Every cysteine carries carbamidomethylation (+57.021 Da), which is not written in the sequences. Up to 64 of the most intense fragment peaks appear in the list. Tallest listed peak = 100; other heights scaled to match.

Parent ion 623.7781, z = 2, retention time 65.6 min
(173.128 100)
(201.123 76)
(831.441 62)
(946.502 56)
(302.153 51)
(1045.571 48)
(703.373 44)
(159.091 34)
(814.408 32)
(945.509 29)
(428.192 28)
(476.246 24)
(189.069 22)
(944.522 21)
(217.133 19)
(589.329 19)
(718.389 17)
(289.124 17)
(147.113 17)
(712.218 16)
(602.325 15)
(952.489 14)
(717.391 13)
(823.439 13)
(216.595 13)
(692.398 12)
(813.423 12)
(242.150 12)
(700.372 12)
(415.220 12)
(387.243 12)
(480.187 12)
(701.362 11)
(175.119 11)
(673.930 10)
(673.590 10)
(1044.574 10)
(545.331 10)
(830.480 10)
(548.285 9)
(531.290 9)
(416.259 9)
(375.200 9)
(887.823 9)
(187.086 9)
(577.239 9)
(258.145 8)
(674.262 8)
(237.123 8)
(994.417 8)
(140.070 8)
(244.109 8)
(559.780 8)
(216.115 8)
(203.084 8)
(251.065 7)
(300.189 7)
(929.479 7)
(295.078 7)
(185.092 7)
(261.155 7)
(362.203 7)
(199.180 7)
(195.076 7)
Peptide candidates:
1) M[+15.9949]M[+15.9949]EMFGLVEK: 90%
Formula: C53H87N11O17S3; Mass error: -2.2 ppm; Matched intensity: 7%; Cleavages seen: 5 of 9; Species: Bos taurus; Measured neutral mass: 1245.542 Da; Order taken from the database: G6-E9
Interpreted peaks:
(173.128 100) unknown
(201.123 76) unknown
(831.441 62) unknown
(946.502 56) unknown
(302.153 51) unknown
(1045.571 48) unknown
(703.373 44) unknown
(159.091 34) unknown
(814.408 32) unknown
(945.509 29) unknown
(428.192 28) unknown
(476.246 24) unknown
(189.069 22) unknown
(944.522 21) unknown
(217.133 19) unknown
(589.329 19) unknown
(718.389 17) unknown
(289.124 17) unknown
(147.113 17) y1
(712.218 16) unknown
(602.325 15) unknown
(952.489 14) y8
(717.391 13) unknown
(823.439 13) y7
(216.595 13) unknown
(692.398 12) y6
(813.423 12) unknown
(242.150 12) unknown
(700.372 12) unknown
(415.220 12) unknown
(387.243 12) unknown
(480.187 12) unknown
(701.362 11) unknown
(175.119 11) unknown
(673.930 10) unknown
(673.590 10) unknown
(1044.574 10) unknown
(545.331 10) y5
(830.480 10) unknown
(548.285 9) unknown
(531.290 9) unknown
(416.259 9) unknown
(375.200 9) unknown
(887.823 9) unknown
(187.086 9) unknown
(577.239 9) unknown
(258.145 8) y2-H2O
(674.262 8) unknown
(237.123 8) unknown
(994.417 8) unknown
(140.070 8) unknown
(244.109 8) unknown
(559.780 8) unknown
(216.115 8) unknown
(203.084 8) unknown
(251.065 7) unknown
(300.189 7) unknown
(929.479 7) unknown
(295.078 7) b2
(185.092 7) unknown
(261.155 7) unknown
(362.203 7) unknown
(199.180 7) unknown
(195.076 7) unknown
Probably co-isolated: SLVDLQLTNNK (2+), giving 201.123 is b2, 261.155 is y2, 300.189 is b3, 375.200 is y3, 415.220 is b4, 476.246 is y4, 589.329 is y5, 717.391 is y6, 830.480 is y7, 1044.574 is y9

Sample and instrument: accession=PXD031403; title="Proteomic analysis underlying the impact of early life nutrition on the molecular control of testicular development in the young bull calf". The sample was sourced from Bos taurus. Recorded for this sample: material: testes parenchyma. The proteins had been digested by trypsin. Mass spectrometer Q Exactive, fragmentation HCD.